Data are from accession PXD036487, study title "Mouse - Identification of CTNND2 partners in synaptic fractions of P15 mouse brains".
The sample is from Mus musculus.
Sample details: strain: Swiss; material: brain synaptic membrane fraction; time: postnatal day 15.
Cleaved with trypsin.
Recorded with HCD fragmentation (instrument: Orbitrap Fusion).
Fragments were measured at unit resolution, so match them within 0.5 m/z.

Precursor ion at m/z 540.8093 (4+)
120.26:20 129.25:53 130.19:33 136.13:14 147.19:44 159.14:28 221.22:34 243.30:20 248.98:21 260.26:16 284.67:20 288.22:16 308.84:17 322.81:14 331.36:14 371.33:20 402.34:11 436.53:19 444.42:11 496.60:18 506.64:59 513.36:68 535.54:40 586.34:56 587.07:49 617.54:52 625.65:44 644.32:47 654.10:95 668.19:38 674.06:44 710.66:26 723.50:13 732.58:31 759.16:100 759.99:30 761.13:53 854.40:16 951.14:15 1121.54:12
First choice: MRPQMPIHQNLKELLAIK
Match probability: 0.99
Modifications: none | Molecular formula: C96H166N28O24S2 | Intensity explained: 62% | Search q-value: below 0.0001 | Species: Mus musculus | Observed mass: 2159.208 Da | Order not shown by the fragments: M1-R2, P3-Q4, Q9-N10, K12-E13
Marked peaks:
120.26 20 ?
129.25 53 y1-H2O+
130.19 33 ?
136.13 14 ?
147.19 44 y1+
159.14 28 ?
221.22 34 ?
243.30 20 y2-NH3+
248.98 21 ?
260.26 16 y2+
284.67 20 ?
288.22 16 b2+
308.84 17 ?
322.81 14 b5++
331.36 14 y3+
371.33 20 b6++
402.34 11 ?
436.53 19 y11+++
444.42 11 y4+
496.60 18 b8++
506.64 59 y13+++
513.36 68 b4+
535.54 40 b13+++
586.34 56 ?
587.07 49 ?
617.54 52 b10++
625.65 44 ?
644.32 47 b5+
654.10 95 y11++
668.19 38 ?
674.06 44 b11++
710.66 26 y12++
723.50 13 b6-H2O+
732.58 31 ?
759.16 100 y13++
759.99 30 ?
761.13 53 ?
854.40 16 b7+
951.14 15 b16++
1121.54 12 ?